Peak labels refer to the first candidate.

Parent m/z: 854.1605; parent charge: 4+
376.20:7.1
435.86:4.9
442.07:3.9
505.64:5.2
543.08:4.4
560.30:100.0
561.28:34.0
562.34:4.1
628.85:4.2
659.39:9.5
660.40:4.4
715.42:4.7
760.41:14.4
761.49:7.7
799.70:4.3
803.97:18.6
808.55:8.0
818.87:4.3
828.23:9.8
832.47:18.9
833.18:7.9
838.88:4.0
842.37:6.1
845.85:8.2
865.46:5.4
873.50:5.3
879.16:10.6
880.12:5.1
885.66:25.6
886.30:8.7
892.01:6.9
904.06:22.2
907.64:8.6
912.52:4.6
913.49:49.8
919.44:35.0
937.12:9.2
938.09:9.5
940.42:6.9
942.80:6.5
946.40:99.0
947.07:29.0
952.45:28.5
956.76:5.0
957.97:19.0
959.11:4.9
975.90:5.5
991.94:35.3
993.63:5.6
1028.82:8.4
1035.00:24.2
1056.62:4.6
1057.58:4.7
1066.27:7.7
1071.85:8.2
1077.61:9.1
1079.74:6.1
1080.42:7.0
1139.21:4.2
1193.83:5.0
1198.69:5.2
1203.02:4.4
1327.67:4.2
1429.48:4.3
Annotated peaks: 376.20 [y1 +K(+229.16)] | 560.30 [y3 +PS] | 659.39 [y4 +V] | 760.41 [y5 +T] | 873.50 [y6 +L] | 628.85 [y9^2 +VFH] | 832.47 [y19^3] | 957.97 [y22^3 +YDV] | 991.94 [y23^3 +T] | 442.07 [b4] | 543.08 [b5 +T] | 879.16 [b14^2] | 1327.67 [b22^2] | 885.66 [b22^3] | 919.44 [b23^3 +T] | 561.28 [y3 13C] | 660.40 [y4 13C] | 761.49 [y5 13C]
Top candidate: SPQETYDVYC(+57.02)YVDHLDGDVFHLTVPSK(+229.16)
Est. probability: 0.98
Could also be: none found
Mods: carbamidomethylation on C10 and a TMT 6/10/11-plex tag on K27 | Theoretical neutral mass: 3412.6125 Da | Backbone bonds with an ion: 10 of 26 | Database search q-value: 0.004 | Protein: Versican core protein (VCAN, P13611) | Location: 234-260 | Protein's organism: Homo sapiens

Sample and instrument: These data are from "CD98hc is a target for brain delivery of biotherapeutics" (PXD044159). Species: Homo sapiens. The proteins had been digested by trypsin. Instrument = Orbitrap Fusion; fragmentation = CID. Fragment m/z values are accurate only to about 0.5.